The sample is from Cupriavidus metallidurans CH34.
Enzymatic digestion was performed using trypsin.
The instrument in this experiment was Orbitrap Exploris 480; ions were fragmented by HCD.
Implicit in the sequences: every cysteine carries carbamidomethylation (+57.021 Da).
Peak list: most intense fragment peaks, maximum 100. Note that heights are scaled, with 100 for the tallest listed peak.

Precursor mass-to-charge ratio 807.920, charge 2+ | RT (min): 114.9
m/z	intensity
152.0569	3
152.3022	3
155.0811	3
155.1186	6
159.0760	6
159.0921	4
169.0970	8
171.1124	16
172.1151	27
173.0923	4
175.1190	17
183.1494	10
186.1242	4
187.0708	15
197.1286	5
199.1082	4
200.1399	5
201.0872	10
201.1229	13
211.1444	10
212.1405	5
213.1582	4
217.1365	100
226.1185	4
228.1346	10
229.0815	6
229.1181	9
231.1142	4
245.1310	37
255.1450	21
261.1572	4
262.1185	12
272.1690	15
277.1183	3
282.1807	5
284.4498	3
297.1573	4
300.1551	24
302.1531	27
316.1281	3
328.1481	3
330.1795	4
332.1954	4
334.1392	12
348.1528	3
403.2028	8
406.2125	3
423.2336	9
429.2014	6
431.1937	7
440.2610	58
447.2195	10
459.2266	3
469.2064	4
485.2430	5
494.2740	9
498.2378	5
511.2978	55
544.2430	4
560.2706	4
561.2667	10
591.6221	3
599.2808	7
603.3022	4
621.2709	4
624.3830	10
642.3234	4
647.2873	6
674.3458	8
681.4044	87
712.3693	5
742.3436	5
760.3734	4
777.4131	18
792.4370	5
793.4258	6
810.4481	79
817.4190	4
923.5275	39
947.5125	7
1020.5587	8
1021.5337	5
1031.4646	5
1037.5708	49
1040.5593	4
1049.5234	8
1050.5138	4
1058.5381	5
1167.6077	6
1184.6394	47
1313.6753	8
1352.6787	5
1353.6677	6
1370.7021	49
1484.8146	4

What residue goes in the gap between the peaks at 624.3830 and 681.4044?
For a gap of 57.0214, the match is glycine (G), with residue mass 57.0215.

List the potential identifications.
MLGEFNLEGIAPAPR (prob. 99%)

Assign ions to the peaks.
159.0760 [int. GE-CO] | 169.0970 [int. AP] | 171.1124 [int. LG] | 175.1190 [y1] | 187.0708 [int. GE] | 200.1399 [int. NL-CO] | 217.1365 [a2] | 228.1346 [int. NL] | 245.1310 [b2] | 255.1450 [y2-NH3] | 262.1185 [int. FN] | 272.1690 [y2] | 277.1183 [int. EF] | 282.1807 [int. IAP] | 300.1551 [int. LGE] | 302.1531 [b3] | 316.1281 [int. GEF-H2O] | 334.1392 [int. GEF] | 403.2028 [a4] | 423.2336 [y4-NH3] | 431.1937 [b4] | 440.2610 [y4] | 447.2195 [int. LGEF] | 494.2740 [y5-NH3] | 511.2978 [y5] | 624.3830 [y6] | 681.4044 [y7] | 792.4370 [y8-H2O] | 793.4258 [y8-NH3] | 810.4481 [y8] | 923.5275 [y9] | 1037.5708 [y10] | 1167.6077 [y11-NH3] | 1184.6394 [y11] | 1313.6753 [y12] | 1352.6787 [y13-H2O] | 1353.6677 [y13-NH3] | 1370.7021 [y13]

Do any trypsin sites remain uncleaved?
Missed cleavages: none.

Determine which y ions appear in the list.
y1, y2, y4, y5, y6, y7, y8, y9, y10, y11, y12 and y13.

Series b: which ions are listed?
b2, b3 and b4.